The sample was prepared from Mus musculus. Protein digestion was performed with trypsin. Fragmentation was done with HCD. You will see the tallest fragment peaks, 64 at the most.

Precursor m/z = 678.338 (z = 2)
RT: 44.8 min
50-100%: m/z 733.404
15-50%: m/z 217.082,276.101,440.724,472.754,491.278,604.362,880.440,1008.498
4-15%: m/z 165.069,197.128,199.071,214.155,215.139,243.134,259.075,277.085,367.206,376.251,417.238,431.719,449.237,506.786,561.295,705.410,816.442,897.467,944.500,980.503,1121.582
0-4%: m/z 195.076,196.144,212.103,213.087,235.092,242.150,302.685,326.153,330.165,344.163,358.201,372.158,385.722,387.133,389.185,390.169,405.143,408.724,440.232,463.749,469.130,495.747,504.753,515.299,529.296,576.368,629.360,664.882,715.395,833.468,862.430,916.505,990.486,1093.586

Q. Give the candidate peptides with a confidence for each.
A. [TMTpro]-ADLEM[Oxidation]QIES
How sure: firm, 99%

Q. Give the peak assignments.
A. y2 235.092, b1 376.251, b2 491.278, b3 604.362, b4 733.404, b5 880.440, b6 1008.498, b7 1121.582, y2-H2O 217.082, y3-H2O 330.165, b4-H2O 715.395, b5-CH4SO 816.442, b5-H2O 862.430, b6-CH4SO 944.500, b6-H2O 990.486, a3 576.368, a4 705.410, a6 980.503, a7 1093.586, QI-CO internal 214.155, LE-CO internal 215.139, QI internal 242.150, LE internal 243.134, EM[Oxidation]-H2O internal 259.075, M[Oxidation]Q internal 276.101, EM[Oxidation] internal 277.085, LEM[Oxidation]-H2O internal 372.158, EM[Oxidation]Q-H2O internal 387.133, M[Oxidation]QI internal 389.185, LEM[Oxidation] internal 390.169, EM[Oxidation]Q internal 405.143